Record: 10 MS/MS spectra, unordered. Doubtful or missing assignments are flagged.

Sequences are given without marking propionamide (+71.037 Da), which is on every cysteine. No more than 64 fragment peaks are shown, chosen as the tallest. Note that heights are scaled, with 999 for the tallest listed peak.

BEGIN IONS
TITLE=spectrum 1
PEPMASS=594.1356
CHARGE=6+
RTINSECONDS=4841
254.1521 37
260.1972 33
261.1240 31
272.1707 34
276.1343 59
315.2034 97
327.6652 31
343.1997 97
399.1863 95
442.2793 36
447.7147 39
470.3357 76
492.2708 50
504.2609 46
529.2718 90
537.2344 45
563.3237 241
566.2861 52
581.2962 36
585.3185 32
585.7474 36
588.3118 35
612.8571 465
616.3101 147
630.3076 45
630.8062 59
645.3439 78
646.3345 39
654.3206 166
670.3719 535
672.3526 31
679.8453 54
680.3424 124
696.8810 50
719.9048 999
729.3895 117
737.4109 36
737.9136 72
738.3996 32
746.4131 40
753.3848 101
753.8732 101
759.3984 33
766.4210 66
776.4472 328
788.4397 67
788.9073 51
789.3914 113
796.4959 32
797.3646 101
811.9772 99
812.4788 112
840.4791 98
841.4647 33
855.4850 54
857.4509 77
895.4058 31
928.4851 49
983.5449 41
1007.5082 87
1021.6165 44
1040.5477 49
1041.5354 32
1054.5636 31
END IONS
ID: RPHDYQPLPGMSENPSVYVPGVVSTVVPDSAHK [fairly high]
Share of listed intensity explained: 15%
Backbone bonds with an ion: 10 of 32
Ions assigned: 654.3206 (y6) | 327.6652 (y6++) | 753.3848 (y7) | 1040.5477 (y10) | 696.8810 (y14++) | 746.4131 (y15++) | 585.3185 (y17+++) | 797.3646 (b6) | 399.1863 (b6++) | 447.7147 (b7++) | 1007.5082 (b8) | 504.2609 (b8++) | 581.2962 (b10++) | 737.4109 (y15-H2O++) | 895.4058 (b16-NH3++)

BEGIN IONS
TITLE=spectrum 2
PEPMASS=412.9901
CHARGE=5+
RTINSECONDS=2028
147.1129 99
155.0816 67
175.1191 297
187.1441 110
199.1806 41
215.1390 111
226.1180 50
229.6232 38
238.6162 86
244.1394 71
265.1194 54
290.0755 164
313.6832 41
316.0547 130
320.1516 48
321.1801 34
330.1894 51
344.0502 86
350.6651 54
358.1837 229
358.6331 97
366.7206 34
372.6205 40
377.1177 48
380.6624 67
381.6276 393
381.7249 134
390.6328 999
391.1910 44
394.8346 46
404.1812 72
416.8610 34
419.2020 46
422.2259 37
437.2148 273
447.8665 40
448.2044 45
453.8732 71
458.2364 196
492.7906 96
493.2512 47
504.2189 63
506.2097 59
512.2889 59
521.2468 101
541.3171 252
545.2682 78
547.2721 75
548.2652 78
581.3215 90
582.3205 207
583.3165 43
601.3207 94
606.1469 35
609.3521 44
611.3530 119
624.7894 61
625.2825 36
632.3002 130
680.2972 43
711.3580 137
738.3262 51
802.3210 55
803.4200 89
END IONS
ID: RSNYYEGPHTSHSSPADR [fairly high]
Share of listed intensity explained: 21%
Backbone bonds with an ion: 8 of 17
Ions assigned: 175.1191 (y1) | 458.2364 (y4) | 229.6232 (y4++) | 545.2682 (y5) | 632.3002 (y6) | 624.7894 (y12++) | 416.8610 (y12+++) | 244.1394 (b2) | 358.1837 (b3) | 521.2468 (b4) | 504.2189 (b4-NH3) | 330.1894 (a3) | 493.2512 (a4)

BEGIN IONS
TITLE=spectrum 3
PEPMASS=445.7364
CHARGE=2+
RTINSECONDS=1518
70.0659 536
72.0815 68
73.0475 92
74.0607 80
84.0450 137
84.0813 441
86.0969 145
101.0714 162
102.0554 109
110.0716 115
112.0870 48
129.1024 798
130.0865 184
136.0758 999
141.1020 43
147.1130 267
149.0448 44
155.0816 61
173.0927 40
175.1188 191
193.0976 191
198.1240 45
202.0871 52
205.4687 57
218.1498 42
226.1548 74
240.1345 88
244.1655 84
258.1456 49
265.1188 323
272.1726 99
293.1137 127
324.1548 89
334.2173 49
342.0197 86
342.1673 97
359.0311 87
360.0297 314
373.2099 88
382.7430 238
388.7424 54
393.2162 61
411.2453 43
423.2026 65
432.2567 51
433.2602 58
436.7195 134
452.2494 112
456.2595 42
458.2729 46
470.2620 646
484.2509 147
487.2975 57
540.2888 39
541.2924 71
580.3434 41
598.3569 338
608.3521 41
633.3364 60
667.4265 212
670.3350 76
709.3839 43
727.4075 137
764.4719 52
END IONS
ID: KEPEIM(ox)K [low] / YEEKPPK [very low]
More than one sequence is compatible with the scan.
Ions assigned for the leading candidate: 147.1130 (y1) | 633.3364 (y5) | 258.1456 (b2) | 129.1024 (y1-H2O) | 130.0865 (y1-NH3) | 240.1345 (b2-H2O) | 70.0659 (P immonium) | 84.0450 (E-H2O immonium) | 84.0813 (K-NH3 immonium) | 86.0969 (L/I immonium) | 102.0554 (E immonium)

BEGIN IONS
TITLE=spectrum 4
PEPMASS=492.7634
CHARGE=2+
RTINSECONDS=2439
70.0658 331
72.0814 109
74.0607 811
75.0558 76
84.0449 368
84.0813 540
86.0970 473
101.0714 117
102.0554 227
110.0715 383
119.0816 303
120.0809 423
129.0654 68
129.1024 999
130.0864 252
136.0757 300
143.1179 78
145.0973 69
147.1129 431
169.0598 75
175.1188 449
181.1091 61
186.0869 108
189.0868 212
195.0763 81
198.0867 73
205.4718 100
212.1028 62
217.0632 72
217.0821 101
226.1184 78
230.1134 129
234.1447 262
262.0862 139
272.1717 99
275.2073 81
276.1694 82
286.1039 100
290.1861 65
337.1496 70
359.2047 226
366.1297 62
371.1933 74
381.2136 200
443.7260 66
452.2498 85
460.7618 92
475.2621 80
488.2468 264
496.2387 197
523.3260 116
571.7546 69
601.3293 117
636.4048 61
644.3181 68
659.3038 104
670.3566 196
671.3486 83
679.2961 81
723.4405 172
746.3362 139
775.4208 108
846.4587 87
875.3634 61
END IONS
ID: M(ox)NSLTFKK [high]
Share of listed intensity explained: 40%
Backbone bonds with an ion: 5 of 7
Ions assigned: 147.1129 (y1) | 275.2073 (y2) | 523.3260 (y4) | 636.4048 (y5) | 723.4405 (y6) | 262.0862 (b2) | 129.1024 (y1-H2O) | 130.0864 (y1-NH3) | 198.0867 (b2-CH4SO) | 460.7618 (precursor-CH4SO++) | 74.0607 (T immonium) | 84.0813 (K-NH3 immonium) | 86.0970 (L/I immonium) | 120.0809 (F immonium)

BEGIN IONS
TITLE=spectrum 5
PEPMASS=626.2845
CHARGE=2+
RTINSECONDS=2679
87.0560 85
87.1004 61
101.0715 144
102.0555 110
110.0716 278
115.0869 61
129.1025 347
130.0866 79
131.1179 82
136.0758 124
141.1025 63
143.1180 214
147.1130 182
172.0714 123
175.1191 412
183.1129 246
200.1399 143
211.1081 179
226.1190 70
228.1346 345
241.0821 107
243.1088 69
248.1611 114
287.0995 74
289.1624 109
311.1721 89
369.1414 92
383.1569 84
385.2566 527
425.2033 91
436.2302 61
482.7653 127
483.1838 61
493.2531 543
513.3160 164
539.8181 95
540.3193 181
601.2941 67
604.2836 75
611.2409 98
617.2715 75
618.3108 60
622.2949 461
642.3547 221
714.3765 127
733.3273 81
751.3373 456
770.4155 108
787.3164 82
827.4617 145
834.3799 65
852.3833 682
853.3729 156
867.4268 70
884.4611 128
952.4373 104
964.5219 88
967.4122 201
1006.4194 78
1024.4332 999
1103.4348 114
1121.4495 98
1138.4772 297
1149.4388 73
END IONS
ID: LNGDTEEGFNR [high]
Share of listed intensity explained: 52%
Backbone bonds with an ion: 10 of 10
Ions assigned: 175.1191 (y1) | 289.1624 (y2) | 436.2302 (y3) | 493.2531 (y4) | 622.2949 (y5) | 751.3373 (y6) | 852.3833 (y7) | 967.4122 (y8) | 1024.4332 (y9) | 1138.4772 (y10) | 228.1346 (b2) | 604.2836 (y5-H2O) | 733.3273 (y6-H2O) | 834.3799 (y7-H2O) | 1006.4194 (y9-H2O) | 1121.4495 (y10-NH3) | 211.1081 (b2-NH3) | 383.1569 (b4-NH3) | 200.1399 (a2) | 172.0714 (internal NG) | 287.0995 (internal NGD) | 87.0560 (N immonium) | 102.0555 (E immonium)

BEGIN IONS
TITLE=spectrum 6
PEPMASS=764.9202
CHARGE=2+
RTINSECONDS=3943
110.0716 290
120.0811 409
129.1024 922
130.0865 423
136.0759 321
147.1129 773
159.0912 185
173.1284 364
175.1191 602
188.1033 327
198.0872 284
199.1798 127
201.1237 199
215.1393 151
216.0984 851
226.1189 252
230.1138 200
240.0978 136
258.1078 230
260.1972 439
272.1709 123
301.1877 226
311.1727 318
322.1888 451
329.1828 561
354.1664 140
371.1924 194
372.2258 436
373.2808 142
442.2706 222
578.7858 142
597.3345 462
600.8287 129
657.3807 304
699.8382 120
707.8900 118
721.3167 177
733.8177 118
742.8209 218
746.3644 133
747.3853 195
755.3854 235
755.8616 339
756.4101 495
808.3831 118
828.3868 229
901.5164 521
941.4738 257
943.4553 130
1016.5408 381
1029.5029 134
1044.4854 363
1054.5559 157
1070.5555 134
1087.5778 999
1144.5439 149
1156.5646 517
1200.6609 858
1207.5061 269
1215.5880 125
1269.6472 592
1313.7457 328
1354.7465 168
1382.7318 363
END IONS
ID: NTLLADERNELLK [high]
Share of listed intensity explained: 56%
Backbone bonds with an ion: 8 of 12
Ions assigned: 147.1129 (y1) | 260.1972 (y2) | 373.2808 (y3) | 901.5164 (y7) | 1016.5408 (y8) | 1087.5778 (y9) | 1200.6609 (y10) | 600.8287 (y10++) | 1313.7457 (y11) | 657.3807 (y11++) | 216.0984 (b2) | 329.1828 (b3) | 442.2706 (b4) | 1156.5646 (b10) | 578.7858 (b10++) | 1269.6472 (b11) | 1382.7318 (b12) | 129.1024 (y1-H2O) | 130.0865 (y1-NH3) | 1070.5555 (y9-NH3) | 198.0872 (b2-H2O) | 311.1727 (b3-H2O) | 188.1033 (a2) | 301.1877 (a3) | 756.4101 (precursor-NH3++) | 215.1393 (internal TL)

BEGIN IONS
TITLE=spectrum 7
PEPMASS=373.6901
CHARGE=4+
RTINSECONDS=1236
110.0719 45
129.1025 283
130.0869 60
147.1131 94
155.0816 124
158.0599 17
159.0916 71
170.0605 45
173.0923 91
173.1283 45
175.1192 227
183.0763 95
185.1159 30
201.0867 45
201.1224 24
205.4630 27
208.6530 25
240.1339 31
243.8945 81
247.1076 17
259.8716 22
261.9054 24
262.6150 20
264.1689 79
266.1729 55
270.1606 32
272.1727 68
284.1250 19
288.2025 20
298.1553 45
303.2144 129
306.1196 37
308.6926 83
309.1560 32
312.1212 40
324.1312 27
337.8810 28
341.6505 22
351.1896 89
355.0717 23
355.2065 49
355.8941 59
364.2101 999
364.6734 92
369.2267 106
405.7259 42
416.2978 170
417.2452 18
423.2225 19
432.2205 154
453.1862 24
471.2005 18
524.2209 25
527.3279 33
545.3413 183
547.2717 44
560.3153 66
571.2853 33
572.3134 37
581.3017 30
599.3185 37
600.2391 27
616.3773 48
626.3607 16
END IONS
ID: GTHDRDPSEKPPR [fairly high]
Share of listed intensity explained: 12%
Backbone bonds with an ion: 5 of 12
Ions assigned: 175.1192 (y1) | 272.1727 (y2) | 369.2267 (y3) | 185.1159 (y3++) | 626.3607 (y5) | 405.7259 (y7++) | 341.6505 (b6++) | 110.0719 (H immonium)

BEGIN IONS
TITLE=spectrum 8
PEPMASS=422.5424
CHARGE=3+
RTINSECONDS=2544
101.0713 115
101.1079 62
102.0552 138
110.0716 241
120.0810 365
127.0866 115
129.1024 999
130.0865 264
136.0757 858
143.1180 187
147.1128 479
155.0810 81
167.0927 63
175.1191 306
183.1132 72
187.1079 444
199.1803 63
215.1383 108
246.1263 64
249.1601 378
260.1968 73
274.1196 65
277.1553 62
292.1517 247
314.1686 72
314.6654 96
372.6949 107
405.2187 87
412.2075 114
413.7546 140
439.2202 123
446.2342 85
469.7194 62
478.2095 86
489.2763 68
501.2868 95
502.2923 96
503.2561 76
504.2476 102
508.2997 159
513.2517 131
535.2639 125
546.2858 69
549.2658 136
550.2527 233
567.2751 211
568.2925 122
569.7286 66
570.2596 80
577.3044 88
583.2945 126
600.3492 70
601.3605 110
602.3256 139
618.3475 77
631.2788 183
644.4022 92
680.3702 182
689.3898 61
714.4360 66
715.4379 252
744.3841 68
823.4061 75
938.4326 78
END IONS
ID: DVIDGGDQYRK [fairly high]
Share of listed intensity explained: 35%
Backbone bonds with an ion: 3 of 10
Ions assigned: 147.1128 (y1) | 823.4061 (y7) | 412.2075 (y7++) | 938.4326 (y8) | 469.7194 (y8++) | 129.1024 (y1-H2O) | 130.0865 (y1-NH3) | 577.3044 (y4-NH3) | 187.1079 (a2) | 101.0713 (Q immonium) | 101.1079 (K immonium) | 136.0757 (Y immonium)

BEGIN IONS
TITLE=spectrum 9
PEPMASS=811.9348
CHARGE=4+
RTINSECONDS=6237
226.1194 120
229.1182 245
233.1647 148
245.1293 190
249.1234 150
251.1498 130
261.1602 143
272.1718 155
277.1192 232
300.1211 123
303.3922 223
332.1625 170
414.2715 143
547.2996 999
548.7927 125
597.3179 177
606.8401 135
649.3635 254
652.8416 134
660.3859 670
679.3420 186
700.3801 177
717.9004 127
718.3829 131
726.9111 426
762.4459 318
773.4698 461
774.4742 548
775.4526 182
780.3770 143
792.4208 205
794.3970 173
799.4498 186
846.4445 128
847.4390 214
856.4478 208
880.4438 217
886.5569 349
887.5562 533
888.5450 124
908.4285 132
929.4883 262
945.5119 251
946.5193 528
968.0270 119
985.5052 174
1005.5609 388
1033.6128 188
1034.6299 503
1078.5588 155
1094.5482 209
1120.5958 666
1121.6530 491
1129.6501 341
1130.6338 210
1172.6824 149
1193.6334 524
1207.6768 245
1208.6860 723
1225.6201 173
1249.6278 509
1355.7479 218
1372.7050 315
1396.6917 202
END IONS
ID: VVATESLVFLAEQFEFLQPHLDAVM(ox)PAVK [fairly high]
Share of listed intensity explained: 22%
Backbone bonds with an ion: 11 of 28
Ions assigned: 414.2715 (y4) | 660.3859 (y6) | 846.4445 (y8) | 548.7927 (y10++) | 1193.6334 (y11) | 597.3179 (y11++) | 717.9004 (y13++) | 929.4883 (y16++) | 700.3801 (b7) | 799.4498 (b8) | 946.5193 (b9) | 1130.6338 (b11) | 1078.5588 (y10-H2O) | 652.8416 (y12-NH3++) | 847.4390 (y15-NH3++)

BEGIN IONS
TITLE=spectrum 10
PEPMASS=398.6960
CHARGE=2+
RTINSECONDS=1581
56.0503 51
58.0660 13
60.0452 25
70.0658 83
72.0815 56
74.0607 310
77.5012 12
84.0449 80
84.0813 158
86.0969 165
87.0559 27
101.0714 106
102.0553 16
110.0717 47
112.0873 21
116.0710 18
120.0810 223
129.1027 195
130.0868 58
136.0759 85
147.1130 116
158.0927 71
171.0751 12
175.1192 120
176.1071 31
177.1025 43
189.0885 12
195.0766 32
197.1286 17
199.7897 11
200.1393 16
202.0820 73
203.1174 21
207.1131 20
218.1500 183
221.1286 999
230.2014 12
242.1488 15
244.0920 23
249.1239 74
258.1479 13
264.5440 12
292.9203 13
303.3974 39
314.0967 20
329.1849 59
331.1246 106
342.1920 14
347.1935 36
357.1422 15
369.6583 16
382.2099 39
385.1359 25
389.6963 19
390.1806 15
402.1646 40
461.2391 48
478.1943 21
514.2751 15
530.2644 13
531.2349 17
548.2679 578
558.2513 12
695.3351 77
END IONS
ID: TFSNEAK [high]
Share of listed intensity explained: 72%
Backbone bonds with an ion: 6 of 6
Ions assigned: 147.1130 (y1) | 218.1500 (y2) | 347.1935 (y3) | 461.2391 (y4) | 548.2679 (y5) | 695.3351 (y6) | 249.1239 (b2) | 129.1027 (y1-H2O) | 130.0868 (y1-NH3) | 200.1393 (y2-H2O) | 329.1849 (y3-H2O) | 74.0607 (a1) | 221.1286 (a2) | 390.1806 (precursor-NH3++) | 202.0820 (internal SN) | 244.0920 (internal NE) | 331.1246 (internal SNE) | 402.1646 (internal SNEA) | 478.1943 (internal FSNE) | 60.0452 (S immonium) | 84.0449 (E-H2O immonium) | 84.0813 (K-NH3 immonium) | 87.0559 (N immonium) | 102.0553 (E immonium) | 120.0810 (F immonium)

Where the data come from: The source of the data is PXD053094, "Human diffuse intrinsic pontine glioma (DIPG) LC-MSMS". Derived from Homo sapiens. The study examines how H3.3K27M oncohistones drive CREB5/ID1 expression to sustain stem-like states in diffuse intrinsic pontine glioma cells, and how CREB5 cooperates with BRG1. Flag-tag immunoprecipitation coupled with mass spectrometry was used to identify interaction partners of a Flag-tagged bait, compared with an empty-vector control. Whole-cell lysates of DIPG cells immunoprecipitated with anti-Flag affinity gel, eluates run on SDS-PAGE, Coomassie-stained bands excised, in-gel digested and analysed by LC-MS/MS on a Q Exactive HF; database search against human UniProt at 1% FDR. Peptides were generated by digestion with trypsin. MS2 spectra: HCD, acquired on Q Exactive HF.